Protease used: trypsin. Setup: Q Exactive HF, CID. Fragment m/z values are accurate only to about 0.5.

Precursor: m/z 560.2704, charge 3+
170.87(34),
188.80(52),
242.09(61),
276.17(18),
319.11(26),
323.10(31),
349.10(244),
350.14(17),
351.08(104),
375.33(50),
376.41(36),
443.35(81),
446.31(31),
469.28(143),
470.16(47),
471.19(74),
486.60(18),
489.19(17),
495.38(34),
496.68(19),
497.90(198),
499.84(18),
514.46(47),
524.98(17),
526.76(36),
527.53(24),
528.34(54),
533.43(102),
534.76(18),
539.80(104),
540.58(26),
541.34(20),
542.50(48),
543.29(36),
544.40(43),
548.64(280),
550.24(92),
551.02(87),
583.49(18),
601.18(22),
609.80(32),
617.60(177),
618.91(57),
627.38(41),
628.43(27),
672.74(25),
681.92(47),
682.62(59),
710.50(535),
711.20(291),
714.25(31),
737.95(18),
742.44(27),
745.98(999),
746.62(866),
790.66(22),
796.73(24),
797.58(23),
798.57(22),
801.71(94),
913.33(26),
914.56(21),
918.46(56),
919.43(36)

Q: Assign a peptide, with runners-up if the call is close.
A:
1. STAGEDEM(+15.99)SKLAPAQK	high

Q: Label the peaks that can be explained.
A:
ion	m/z
y14^2	745.98
y13^2	710.50
y14^3	497.90
y11^2	617.60
y4	443.35
b3-18	242.09
b12^2	618.91
y5	514.46
y12^2	681.92
y6	627.38
b10^2	526.76
y9^2	495.38
b5	446.31

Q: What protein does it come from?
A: N-terminal acetyltransferase A complex auxiliary subunit NAA15 (NAA15, Q8VZM1), residues 579 to 594 (not unique: other genes encoding it, 2).

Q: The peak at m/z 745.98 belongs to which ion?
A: What appears at m/z 745.98 is y14^2, namely the last 14 residues (AGEDEMSKLAPAQK), charge 2+.

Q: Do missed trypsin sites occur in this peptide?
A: Missed cleavage count: 1; located after K10.